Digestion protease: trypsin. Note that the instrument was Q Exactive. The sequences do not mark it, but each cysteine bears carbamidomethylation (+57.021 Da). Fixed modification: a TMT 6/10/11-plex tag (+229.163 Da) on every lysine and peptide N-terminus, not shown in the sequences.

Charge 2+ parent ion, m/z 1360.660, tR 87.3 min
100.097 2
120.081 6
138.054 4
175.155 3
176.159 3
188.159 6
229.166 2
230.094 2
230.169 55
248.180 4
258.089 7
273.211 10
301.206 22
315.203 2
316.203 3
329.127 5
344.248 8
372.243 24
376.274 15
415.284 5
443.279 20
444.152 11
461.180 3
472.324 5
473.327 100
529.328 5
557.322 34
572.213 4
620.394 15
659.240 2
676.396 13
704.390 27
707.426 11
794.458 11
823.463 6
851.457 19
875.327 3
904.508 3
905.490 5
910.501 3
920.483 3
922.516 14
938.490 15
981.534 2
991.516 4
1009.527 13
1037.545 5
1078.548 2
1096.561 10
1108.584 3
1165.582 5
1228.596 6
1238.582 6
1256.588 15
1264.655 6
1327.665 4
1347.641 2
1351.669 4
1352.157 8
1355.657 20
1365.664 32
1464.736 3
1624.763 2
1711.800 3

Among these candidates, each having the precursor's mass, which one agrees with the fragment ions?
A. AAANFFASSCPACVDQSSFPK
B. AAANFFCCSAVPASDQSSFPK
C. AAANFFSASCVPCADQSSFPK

C

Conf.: 0.99
Peak identities: 120.08 immonium F | 230.09 PC-CO internal | 230.17 whole tag | 258.09 PC internal | 273.21 a1 | 301.21 b1 | 329.13 PCA internal | 344.25 a2 | 372.24 b2 | 376.27 y1 | 415.28 a3 | 443.28 b3 | 444.15 PCAD internal | 473.33 y2 | 529.33 a4 | 557.32 b4 | 572.21 PCADQ internal | 620.39 y3 | 659.24 PCADQS internal | 676.40 a5 | 704.39 b5 | 707.43 y4 | 794.46 y5 | 823.46 a6 | 851.46 b6 | 904.51 y6-H2O | 905.49 y6-NH3 | 910.50 a7 | 920.48 b7-H2O | 922.52 y6 | 938.49 b7 | 981.53 a8 | 991.52 b8-H2O | 1009.53 b8 | 1037.55 y7 | 1078.55 b9-H2O | 1096.56 b9 | 1108.58 y8 | 1228.60 a10 | 1238.58 b10-H2O | 1256.59 b10 | 1327.67 a11 | 1347.64 y10-H2O | 1352.16 p-NH3(2+) | 1355.66 b11 | 1365.66 y10 | 1464.74 y11 | 1624.76 y12 | 1711.80 y13